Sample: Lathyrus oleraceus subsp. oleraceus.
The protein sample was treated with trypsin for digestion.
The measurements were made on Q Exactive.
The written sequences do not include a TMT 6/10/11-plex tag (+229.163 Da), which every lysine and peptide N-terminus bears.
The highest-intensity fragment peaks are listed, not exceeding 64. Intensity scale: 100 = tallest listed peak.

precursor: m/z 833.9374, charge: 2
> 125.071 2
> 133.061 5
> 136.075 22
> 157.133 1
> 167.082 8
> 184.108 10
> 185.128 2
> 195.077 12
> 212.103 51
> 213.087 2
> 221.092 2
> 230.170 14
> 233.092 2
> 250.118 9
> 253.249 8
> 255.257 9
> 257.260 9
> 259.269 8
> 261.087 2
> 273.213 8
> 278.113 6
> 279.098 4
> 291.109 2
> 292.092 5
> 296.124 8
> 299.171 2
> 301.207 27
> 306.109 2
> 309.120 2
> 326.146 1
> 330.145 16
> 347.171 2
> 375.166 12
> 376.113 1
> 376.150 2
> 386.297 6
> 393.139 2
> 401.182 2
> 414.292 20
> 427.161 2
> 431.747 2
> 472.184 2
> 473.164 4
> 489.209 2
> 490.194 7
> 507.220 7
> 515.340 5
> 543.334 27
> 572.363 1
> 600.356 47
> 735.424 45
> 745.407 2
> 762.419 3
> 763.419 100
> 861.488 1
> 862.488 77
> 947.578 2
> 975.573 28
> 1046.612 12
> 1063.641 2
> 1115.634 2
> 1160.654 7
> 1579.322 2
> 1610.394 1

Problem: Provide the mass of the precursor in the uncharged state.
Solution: Evaluating 2 × (m/z − 1.00728) gives 1665.860 Da.

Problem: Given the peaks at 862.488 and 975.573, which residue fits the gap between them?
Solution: Peak-to-peak difference 113.085; matches leucine or isoleucine (L/I), residue mass 113.084.

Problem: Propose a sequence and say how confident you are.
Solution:
1. AIEGYVLANPNYN | 99%

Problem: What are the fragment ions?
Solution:
763.419  b5
862.488  b6
212.103  internal-NP
600.356  b4
735.424  a5
975.573  b7
301.207  b1
543.334  b3
136.075  imm Y
414.292  b2
230.170  whole tag
1046.612  b8
375.166  internal-PNY
184.108  internal-NP-CO
273.213  a1
296.124  y2
490.194  y4-NH3
507.220  y4
1160.654  b9
386.297  a2
278.113  y2-H2O
133.061  y1
515.340  a3
279.098  y2-NH3
393.139  y3-NH3
299.171  internal-LAN
185.128  internal-LA
489.209  y4-H2O
221.092  internal-GY
745.407  b5-H2O
947.578  a7
326.146  internal-NPN
157.133  internal-LA-CO
572.363  a4

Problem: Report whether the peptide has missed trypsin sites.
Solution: Missed sites: 0.

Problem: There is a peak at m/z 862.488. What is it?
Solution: The peak at m/z 862.488 comes from b6, that is, the first 6 residues (AIEGYV), charge 1+.